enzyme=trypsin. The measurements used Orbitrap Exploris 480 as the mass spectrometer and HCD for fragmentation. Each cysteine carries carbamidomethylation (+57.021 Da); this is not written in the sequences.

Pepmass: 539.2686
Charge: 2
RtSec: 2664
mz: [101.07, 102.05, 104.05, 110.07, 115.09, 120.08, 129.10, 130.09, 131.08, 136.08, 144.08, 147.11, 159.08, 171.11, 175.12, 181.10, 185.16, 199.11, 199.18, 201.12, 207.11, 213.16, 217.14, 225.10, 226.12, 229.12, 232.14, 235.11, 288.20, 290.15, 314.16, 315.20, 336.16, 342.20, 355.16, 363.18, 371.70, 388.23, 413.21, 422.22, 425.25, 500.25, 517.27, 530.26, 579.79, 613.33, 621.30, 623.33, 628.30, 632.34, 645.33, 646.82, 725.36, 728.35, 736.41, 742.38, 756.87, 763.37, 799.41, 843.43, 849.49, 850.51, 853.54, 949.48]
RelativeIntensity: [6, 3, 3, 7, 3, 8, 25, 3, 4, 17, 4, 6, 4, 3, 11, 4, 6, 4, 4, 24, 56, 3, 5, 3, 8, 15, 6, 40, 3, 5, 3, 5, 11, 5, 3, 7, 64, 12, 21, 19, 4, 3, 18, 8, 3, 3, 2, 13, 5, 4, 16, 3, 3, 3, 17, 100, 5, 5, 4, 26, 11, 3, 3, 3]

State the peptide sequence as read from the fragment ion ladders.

Precursor m/z 539.2686 at 2+ works out to 1076.523 Da neutral mass.

y ions, from the C-terminus, starting at water plus a proton (19.018):
y1 175.12: +156.10 = R
y2 232.14: +57.02 = G
y ion 388.23: +156.09 = a gap (could be R, or G + V, in either order)
y ion 517.27: +129.04 = E
y ion 645.33: +128.06 = Q
y ion 742.38: +97.05 = P
y ion 843.43: +101.05 = T
Remaining mass between the last y ion and MH+: 234.10 = a gap (could be A + Y, or F + S, or H + P, in either order)

Stepping through the b ions from the N-terminus, beginning from a proton (1.007):
b2 235.11: +234.10 = a gap (could be A + Y, or F + S, or H + P, in either order)
b3 336.16: +101.05 = T

Putting the steps together: [234.10 Da]TPQE[156.09 Da]GR. This is not a full sequence.

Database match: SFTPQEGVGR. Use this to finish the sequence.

Gap 234.10 -> SF (234.100)
Gap 156.09 -> GV (156.090)
Whole peptide: calculated 1076.525 Da, measured 1076.523.

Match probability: 99%
Ion assignments: 101.07 [imm. Q]; 102.05 [imm. E]; 120.08 [imm. F]; 171.11 [internal TP-CO]; 175.12 [y1]; 181.10 [internal TP-H2O]; 199.11 [internal TP]; 207.11 [a2]; 226.12 [internal PQ]; 232.14 [y2]; 235.11 [b2]; 314.16 [y6-H2O(2+)]; 336.16 [b3]; 355.16 [internal PQE]; 363.18 [y7-NH3(2+)]; 371.70 [y7(2+)]; 388.23 [y4]; 413.21 [y8-H2O(2+)]; 422.22 [y8(2+)]; 500.25 [y5-NH3]; 517.27 [y5]; 530.26 [parent-H2O(2+)]; 628.30 [y6-NH3]; 645.33 [y6]; 725.36 [y7-NH3]; 742.38 [y7]; 843.43 [y8]
Apparently also in the isolation window: DIILGNHPAK [z=2] - 147.11 [y1]; 229.12 [b2]; 315.20 [y3]; 342.20 [b3]; 623.33 [y6]; 736.41 [y7]; 849.49 [y8]